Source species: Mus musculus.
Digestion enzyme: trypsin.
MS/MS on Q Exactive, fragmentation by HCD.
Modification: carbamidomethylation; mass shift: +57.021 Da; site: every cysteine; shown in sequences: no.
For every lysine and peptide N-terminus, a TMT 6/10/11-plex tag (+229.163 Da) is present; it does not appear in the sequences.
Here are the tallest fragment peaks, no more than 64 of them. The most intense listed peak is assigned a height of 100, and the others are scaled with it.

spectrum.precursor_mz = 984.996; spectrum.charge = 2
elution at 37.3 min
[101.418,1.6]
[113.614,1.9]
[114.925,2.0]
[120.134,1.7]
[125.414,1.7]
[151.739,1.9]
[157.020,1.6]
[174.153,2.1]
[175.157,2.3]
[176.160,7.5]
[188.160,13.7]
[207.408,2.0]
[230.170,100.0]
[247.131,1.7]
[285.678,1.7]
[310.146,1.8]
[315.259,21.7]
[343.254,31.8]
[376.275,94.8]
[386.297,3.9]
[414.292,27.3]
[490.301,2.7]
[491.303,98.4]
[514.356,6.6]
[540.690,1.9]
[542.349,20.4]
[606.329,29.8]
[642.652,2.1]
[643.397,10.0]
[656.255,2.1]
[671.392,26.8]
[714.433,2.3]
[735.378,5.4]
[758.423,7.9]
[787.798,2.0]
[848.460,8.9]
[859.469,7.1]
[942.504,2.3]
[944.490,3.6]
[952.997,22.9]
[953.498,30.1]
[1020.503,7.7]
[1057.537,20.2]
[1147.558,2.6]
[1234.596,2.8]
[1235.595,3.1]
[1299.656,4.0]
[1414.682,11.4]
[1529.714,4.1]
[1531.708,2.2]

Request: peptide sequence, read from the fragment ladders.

Precursor m/z 984.996, charge 2+, neutral mass 1967.977 Da.

y ladder (C-terminus first), start = water + proton (19.018):
y1 376.275: +357.257 = K(+229.16)
y2 491.303: +115.028 = D
y3 606.329: +115.026 = a gap consistent with D
y4 735.378: +129.049 = E
y5 848.460: +113.082 = L/I
Whole peptide (MH+) minus the last y ion: 1120.52 = a gap of unknown composition

Here is the b series, read from the N-terminus and starting from a proton (1.007):
b1 343.254: +342.247 = L/I with the terminal +229.16
b2 414.292: +71.038 = A
b3 542.349: +128.057 = Q
b4 671.392: +129.043 = E
b5 758.423: +87.031 = S
b6 859.469: +101.046 = T

Across the two ladders, b 859.469 to the complement of y 848.460: 262.06 = a gap that may be D + M(+15.99), or M + M (this step gives no order)

Combined: LAQEST{262.06}LE{115.026}DK. These steps give only the mass of each gap. Mass does not tell L from I, so L stands for either.

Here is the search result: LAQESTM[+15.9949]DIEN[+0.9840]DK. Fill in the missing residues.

M[+15.9949]D accounts for the 262.06 gap (calc. 262.062).
N[+0.9840] accounts for the 115.026 gap (calc. 115.027).
Its calculated mass is 1967.976 Da, and the precursor gives 1967.977.

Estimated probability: 99%
Marked peaks:
376.275 → y1
491.303 → y2
606.329 → y3
735.378 → y4
848.460 → y5
343.254 → b1
414.292 → b2
542.349 → b3
671.392 → b4
758.423 → b5
859.469 → b6
1234.596 → y9-CH4SO
942.504 → b7-CH4SO
1057.537 → b8-CH4SO
1299.656 → b10-CH4SO
1414.682 → b11-CH4SO
1529.714 → b12-CH4SO
315.259 → a1
386.297 → a2
514.356 → a3
643.397 → a4
952.997 → prec-CH4SO^2
230.170 → tag ion
953.498 → prec-CH4SO^2 13C
1235.595 → y9-CH4SO 13C